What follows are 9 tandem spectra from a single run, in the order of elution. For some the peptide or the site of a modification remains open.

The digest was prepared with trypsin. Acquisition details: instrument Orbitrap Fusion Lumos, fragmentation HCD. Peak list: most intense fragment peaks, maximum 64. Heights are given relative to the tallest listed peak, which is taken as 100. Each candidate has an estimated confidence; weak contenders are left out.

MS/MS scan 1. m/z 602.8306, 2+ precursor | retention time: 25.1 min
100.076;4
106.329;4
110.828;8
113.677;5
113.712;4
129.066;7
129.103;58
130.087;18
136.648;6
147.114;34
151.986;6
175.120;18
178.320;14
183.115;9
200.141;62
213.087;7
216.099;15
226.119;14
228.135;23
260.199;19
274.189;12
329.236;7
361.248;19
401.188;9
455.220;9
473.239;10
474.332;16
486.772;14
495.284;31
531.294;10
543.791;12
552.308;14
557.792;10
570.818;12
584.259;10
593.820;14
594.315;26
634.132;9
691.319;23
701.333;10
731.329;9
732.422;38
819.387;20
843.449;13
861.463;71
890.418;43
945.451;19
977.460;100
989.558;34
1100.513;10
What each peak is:
- y1+, 147.114
- y2+, 260.199
- y3+, 361.248
- y4+, 474.332
- y6+, 732.422
- y7+, 861.463
- y8+, 989.558
- y8++, 495.284
- y9++, 552.308
- b2+, 216.099
- b4+, 473.239
- b6+, 731.329
- b8+, 945.451
- y1-H2O+, 129.103
- y1-NH3+, 130.087
- y7-H2O+, 843.449
- y8-NH3++, 486.772
- y9-NH3++, 543.791
- p-H2O++, 593.820
- p-NH3++, 594.315
Plausible peptides: {"TNKEQ(deam)EITIK": 0.98}
Formula: C51H89N13O20
Precursor mass error: +9.9 ppm
Bonds covered: 8 of 9
Residues whose order the peaks leave open: Q5-E6

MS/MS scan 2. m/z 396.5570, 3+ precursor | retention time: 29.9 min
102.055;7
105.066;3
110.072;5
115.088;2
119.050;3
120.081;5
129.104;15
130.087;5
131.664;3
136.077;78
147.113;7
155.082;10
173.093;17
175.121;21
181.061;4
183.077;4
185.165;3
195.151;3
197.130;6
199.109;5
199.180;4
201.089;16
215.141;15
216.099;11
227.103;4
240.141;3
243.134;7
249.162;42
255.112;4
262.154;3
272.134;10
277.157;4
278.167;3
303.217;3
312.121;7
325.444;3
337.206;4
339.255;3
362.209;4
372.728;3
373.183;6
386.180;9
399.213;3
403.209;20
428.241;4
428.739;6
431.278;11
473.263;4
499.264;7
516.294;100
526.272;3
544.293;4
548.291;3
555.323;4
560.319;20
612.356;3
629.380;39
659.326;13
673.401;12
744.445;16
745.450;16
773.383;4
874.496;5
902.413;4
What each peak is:
- y1+, 175.121
- y2+, 303.217
- y3+, 431.278
- y4+, 560.319
- y5+, 673.401
- y5++, 337.206
- y6+, 744.445
- y6++, 372.728
- b2+, 243.134
- y7-H2O++, 428.241
- y7-NH3++, 428.739
- a2+, 215.141
- imm E, 102.055
- y6+ M+1, 745.450
Plausible peptides: {"LEAEALEQKR with an M+1 precursor": 0.99}
Formula: C50H87N15O18
Bonds covered: 7 of 9
Residues whose order the peaks leave open: L1-E2, A3-E4

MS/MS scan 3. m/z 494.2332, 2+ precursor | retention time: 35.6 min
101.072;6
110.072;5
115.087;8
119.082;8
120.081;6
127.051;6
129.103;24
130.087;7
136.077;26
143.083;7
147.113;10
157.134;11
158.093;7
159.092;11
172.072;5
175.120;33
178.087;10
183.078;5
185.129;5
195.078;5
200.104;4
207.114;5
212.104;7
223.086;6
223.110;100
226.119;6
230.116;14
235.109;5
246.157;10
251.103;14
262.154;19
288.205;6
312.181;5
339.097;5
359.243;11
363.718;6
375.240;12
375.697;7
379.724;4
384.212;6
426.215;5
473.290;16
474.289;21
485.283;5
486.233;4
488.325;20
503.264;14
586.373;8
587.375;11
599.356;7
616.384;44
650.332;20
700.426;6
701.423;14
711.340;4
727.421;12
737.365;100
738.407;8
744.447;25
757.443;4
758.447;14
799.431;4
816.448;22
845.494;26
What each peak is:
- y1+, 175.120
- y2+, 246.157
- y4+, 503.264
- y5+, 650.332
- y6+, 737.365
- b2+, 251.103
- y1-NH3+, 158.093
- y4-NH3+, 486.233
- a2+, 223.110
- imm Q, 101.072
- imm F, 120.081
- imm Y, 136.077
Plausible peptides: {"SYSFQQ(deam)AR": 0.75, "SYSFQ(deam)QAR": 0.20}

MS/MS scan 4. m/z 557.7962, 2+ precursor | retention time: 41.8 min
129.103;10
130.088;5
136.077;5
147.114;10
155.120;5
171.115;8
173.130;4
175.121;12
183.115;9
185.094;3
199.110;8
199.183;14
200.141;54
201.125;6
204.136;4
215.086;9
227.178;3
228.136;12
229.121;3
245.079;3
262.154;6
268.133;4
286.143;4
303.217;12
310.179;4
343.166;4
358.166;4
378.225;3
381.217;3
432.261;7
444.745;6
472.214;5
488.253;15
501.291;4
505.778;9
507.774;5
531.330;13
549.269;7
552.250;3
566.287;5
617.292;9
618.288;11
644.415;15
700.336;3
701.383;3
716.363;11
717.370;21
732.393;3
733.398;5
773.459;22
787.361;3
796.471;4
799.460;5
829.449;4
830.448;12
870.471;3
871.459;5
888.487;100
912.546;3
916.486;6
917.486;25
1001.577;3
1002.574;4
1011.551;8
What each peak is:
- y1+, 175.121
- y2+, 262.154
- y4+, 488.253
- y5+, 617.292
- y6+, 716.363
- y7+, 829.449
- y8+, 916.486
- b2+, 199.110
- b3+, 286.143
- b3-H2O+, 268.133
- b4-H2O+, 381.217
- a2+, 171.115
Plausible peptides: {"TPSLVEPQ(deam)SR": 0.98}
Formula: C47H79N13O18
Precursor mass error: +10.1 ppm
Bonds covered: 7 of 9
Residues whose order the peaks leave open: T1-P2, P7-Q8

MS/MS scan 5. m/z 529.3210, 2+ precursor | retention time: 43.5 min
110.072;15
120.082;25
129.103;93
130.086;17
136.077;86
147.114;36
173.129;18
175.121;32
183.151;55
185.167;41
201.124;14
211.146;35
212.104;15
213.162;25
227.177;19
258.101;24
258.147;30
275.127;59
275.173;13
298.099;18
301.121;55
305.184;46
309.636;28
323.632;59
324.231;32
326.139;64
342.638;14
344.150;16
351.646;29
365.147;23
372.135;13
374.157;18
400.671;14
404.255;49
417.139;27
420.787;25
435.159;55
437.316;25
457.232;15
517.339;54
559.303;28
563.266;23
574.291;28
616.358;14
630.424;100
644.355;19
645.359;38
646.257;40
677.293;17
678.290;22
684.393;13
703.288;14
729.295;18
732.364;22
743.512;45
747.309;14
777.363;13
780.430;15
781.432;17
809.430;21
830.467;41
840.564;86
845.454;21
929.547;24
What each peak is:
- y1+, 147.114
- y2+, 275.173
- y7+, 830.467
- y8+, 929.547
- b6+, 684.393
- y1-H2O+, 129.103
- y1-NH3+, 130.086
- y2-NH3+, 258.147
- b2-NH3+, 211.146
Plausible peptides: {"KVN(deam)IDLVQK": 0.75, "another sequence or form": 0.25}

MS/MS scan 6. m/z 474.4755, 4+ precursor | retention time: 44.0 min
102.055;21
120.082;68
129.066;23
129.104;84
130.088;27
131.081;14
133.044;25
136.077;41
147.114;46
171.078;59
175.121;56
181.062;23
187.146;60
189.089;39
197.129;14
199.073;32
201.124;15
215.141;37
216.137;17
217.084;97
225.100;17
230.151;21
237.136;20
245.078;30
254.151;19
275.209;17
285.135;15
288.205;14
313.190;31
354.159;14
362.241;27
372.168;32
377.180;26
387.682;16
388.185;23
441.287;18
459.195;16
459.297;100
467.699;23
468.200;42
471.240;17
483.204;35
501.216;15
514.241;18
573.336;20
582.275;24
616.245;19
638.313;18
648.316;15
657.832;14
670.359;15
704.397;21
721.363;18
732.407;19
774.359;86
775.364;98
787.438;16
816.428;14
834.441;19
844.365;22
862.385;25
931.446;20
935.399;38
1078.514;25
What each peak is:
- y1+, 147.114
- y2+, 275.209
- y3+, 362.241
- y4+, 459.297
- y4++, 230.151
- y5+, 573.336
- y7+, 816.428
- y8+, 931.446
- y9+, 1078.514
- y11++, 657.832
- b2+, 217.084
- y1-H2O+, 129.104
- y1-NH3+, 130.088
- y4-H2O+, 441.287
- y6-NH3+, 670.359
- b2-H2O+, 199.073
- a2+, 189.089
- int PSK, 313.190
- int SFH-H2O, 354.159
- int SFH, 372.168
- int SFHV, 471.240
- imm E, 102.055
- imm F, 120.082
Plausible peptides: {"TDESFHVFDENNPSKK with an M+1 precursor": 0.99}
Formula: C82H120N22O30
Bonds covered: 10 of 15
Residues whose order the peaks leave open: T1-D2, E3-F5, H6-V7, E10-N11

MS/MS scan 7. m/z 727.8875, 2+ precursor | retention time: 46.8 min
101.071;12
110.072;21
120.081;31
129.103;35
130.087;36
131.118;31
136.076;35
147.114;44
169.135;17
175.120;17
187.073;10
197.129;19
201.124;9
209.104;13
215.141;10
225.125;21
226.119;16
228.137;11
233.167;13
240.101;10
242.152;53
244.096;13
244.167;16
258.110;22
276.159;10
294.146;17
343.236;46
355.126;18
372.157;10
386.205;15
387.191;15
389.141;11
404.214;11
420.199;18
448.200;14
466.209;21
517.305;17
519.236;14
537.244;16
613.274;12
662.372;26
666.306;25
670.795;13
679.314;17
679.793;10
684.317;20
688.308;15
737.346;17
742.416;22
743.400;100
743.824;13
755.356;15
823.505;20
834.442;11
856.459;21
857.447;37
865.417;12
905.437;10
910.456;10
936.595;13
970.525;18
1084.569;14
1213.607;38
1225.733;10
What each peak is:
- y1+, 147.114
- y2+, 276.159
- y3+, 404.214
- y4+, 517.305
- y6+, 743.400
- y7+, 857.447
- y8+, 970.525
- y9+, 1084.569
- y10+, 1213.607
- b2+, 242.152
- y1-H2O+, 129.103
- y1-NH3+, 130.087
- y3-H2O+, 386.205
- y3-NH3+, 387.191
- b2-NH3+, 225.125
- int QEN, 372.157
- imm Q, 101.071
Plausible peptides: {"LQENLNPQ(deam)IQEK": 0.85, "LQENLN(deam)PQIQEK": 0.15}
Formula: C62H103N17O23
Precursor mass error: +13.2 ppm
Bonds covered: 9 of 11
Residues whose order the peaks leave open: L1-Q2, P7-Q8

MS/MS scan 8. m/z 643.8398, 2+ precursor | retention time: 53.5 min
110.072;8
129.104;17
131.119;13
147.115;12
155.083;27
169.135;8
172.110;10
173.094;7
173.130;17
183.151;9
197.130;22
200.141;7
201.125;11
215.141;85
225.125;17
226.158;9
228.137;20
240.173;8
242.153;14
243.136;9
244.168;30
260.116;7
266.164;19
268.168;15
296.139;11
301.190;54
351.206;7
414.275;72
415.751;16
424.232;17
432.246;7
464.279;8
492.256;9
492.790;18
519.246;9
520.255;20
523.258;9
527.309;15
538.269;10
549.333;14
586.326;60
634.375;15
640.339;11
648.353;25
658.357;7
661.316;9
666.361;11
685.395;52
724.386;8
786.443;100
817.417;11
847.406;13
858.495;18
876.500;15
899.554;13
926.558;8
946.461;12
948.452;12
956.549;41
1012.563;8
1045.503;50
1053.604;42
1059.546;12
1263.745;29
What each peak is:
- y1+, 147.115
- y4+, 519.246
- y7+, 817.417
- y8+, 946.461
- y9+, 1059.546
- b2+, 228.137
- y1-H2O+, 129.104
- a2+, 200.141
Plausible peptides: {"LNLQ(deam)NAINEEK": 0.70, "another sequence or form": 0.30}

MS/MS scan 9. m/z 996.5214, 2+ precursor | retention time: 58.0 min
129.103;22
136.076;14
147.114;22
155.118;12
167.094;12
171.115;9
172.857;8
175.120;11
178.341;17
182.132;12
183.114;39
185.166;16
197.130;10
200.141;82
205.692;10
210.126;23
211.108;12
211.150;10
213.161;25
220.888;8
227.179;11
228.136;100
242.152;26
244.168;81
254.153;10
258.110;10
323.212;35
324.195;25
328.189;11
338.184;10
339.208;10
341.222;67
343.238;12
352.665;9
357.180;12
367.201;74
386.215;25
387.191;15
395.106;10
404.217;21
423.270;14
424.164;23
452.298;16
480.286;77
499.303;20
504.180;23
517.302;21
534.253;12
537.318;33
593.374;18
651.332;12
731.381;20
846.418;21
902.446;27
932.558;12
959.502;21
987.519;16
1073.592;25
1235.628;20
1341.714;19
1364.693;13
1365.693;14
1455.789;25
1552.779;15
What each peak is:
- y1+, 147.114
- y2+, 244.168
- y3+, 343.238
- y6+, 731.381
- y7+, 846.418
- y8+, 959.502
- b2+, 228.136
- b3+, 341.222
- y1-H2O+, 129.103
- b2-H2O+, 210.126
- b2-NH3+, 211.108
- b3-H2O+, 323.212
- b3-NH3+, 324.195
- a2+, 200.141
- int LVD, 328.189
- int QEV, 357.180
- int DMQE, 504.180
- imm Y, 136.076
Plausible peptides: {"QVLVDSNYLLDMQEVPK with an M+1 precursor": 0.98}
Formula: C88H143N21O29S
Bonds covered: 8 of 16
Residues whose order the peaks leave open: Q1-V2, V4-L9, M12-E14